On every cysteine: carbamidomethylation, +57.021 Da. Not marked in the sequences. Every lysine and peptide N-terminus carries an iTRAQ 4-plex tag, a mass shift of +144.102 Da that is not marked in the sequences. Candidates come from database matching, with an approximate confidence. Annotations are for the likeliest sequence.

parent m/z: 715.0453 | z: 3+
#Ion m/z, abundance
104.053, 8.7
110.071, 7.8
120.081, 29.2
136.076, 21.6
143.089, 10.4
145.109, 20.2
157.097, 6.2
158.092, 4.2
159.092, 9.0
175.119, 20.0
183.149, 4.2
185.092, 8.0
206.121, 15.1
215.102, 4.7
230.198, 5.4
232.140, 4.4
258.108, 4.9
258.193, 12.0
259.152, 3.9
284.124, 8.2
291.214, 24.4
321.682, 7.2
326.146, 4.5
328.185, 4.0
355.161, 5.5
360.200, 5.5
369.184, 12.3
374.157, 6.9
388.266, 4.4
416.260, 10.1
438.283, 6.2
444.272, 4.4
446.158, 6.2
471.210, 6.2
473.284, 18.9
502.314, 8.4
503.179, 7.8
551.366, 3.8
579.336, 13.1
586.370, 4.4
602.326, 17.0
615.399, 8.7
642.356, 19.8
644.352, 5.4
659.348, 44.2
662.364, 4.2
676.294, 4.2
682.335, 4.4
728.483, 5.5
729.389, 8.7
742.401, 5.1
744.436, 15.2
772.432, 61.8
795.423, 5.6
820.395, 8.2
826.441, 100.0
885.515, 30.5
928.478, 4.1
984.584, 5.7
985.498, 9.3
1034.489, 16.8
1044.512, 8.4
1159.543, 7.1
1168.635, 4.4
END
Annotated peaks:
175.119 y1
416.260 y3
642.356 y5
321.682 y5 2+
729.389 y6
826.441 y7
1044.512 y9
1159.543 y10
259.152 b1
360.200 b2
473.284 b3
602.326 b4
659.348 b5
772.432 b6
885.515 b7
984.584 b8
158.092 y1-NH3
1168.635 b10-H2O
744.436 a6
157.097 PS-CO internal
185.092 PS internal
215.102 VD internal
258.108 EQ internal
328.185 LVD internal
355.161 PEQ internal
104.053 imm. M
145.109 intact tag
Proposed sequence: NTLEGLLVDSMPSPEQLR
Probability correct: 99%
Theoretical neutral mass: 2142.1113 Da
Error: +1.3 ppm
Explained intensity: 59%
Backbone bonds with an ion: 14 of 17
Protein match: 1-phosphatidylinositol 4,5-bisphosphate phosphodiesterase delta-4 (Plcd4, Q8K3R3)
Residues: 410-427
Organism: Mus musculus

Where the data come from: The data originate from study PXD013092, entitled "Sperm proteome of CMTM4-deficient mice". Derived from Mus musculus. Experimental condition: material: sperm; itraq mix: Cmtm4 knockout and wild type. The sample was digested using trypsin. Measured on Q Exactive.